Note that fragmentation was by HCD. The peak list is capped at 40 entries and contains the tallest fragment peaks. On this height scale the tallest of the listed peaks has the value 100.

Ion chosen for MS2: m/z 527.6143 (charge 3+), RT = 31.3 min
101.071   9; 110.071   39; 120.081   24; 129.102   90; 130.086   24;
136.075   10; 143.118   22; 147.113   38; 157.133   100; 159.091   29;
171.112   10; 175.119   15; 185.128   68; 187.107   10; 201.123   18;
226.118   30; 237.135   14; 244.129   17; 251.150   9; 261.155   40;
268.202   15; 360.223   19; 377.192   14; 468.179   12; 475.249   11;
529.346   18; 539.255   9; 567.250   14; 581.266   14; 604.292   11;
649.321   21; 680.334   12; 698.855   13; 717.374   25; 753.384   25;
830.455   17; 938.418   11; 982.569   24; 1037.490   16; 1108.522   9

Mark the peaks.
147.113  y1 +K
261.155  y2 +N
360.223  y3 +V
475.249  y4 +D
604.292  y5 +E
717.374  y6 +L
830.455  y7 +I
649.321  y11++
698.855  y12++ +V
185.128  b2 +LA
129.102  y1-H2O
130.086  y1-NH3
244.129  y2-NH3
157.133  a2
143.118  internal AV-CO
171.112  internal AV
187.107  internal VS
251.150  internal HI
468.179  internal SENH
110.071  immonium H

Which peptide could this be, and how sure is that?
{"LAVSENHILEDVNK": "high"}